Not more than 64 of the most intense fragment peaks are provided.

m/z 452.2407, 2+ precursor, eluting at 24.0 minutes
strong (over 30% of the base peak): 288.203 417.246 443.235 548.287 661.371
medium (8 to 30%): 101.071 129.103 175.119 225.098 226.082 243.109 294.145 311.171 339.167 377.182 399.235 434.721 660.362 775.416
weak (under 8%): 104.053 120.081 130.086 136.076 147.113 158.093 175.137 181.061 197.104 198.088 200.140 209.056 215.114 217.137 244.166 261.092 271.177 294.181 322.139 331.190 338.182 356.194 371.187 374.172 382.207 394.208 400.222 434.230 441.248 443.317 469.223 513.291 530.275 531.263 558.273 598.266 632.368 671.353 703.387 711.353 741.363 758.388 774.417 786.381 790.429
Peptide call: QNIMELR 0.99
Calculated monoisotopic mass: 902.4644 Da
Precursor error: +2.7 ppm
Explained intensity: 73%
Backbone bonds with an ion: 6 of 6
Protein: Dipeptidyl-peptidase IV (Celly_3275, F0RF75)
Position in protein: 268-274
Taxon: Cellulophaga lytica
Order taken from the database: none
Ions assigned: 175.119 y1; 288.203 y2; 417.246 y3; 548.287 y4; 661.371 y5; 331.190 y5++; 775.416 y6; 243.109 b2; 356.194 b3; 158.093 y1-NH3; 271.177 y2-NH3; 399.235 y3-H2O; 400.222 y3-NH3; 530.275 y4-H2O; 531.263 y4-NH3; 758.388 y6-NH3; 225.098 b2-H2O; 226.082 b2-NH3; 338.182 b3-H2O; 339.167 b3-NH3; 469.223 b4-H2O; 598.266 b5-H2O; 711.353 b6-H2O; 101.071 a1; 215.114 a2; 443.235 p-H2O++; 261.092 internal ME; 104.053 immonium M

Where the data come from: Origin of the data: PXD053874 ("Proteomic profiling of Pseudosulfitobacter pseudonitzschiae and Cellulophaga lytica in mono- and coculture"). Species in the dataset: Cellulophaga lytica and Pseudosulfitobacter pseudonitzschiae. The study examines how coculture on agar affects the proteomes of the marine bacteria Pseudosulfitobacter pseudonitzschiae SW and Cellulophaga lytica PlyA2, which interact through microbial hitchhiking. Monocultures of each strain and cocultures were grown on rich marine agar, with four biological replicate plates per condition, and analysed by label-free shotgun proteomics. Sample details: material: cells from agar colonies; medium: RMAR agar (1.2% agar). Peptides were produced with trypsin as the protease. Acquired on Orbitrap Exploris 480 with HCD.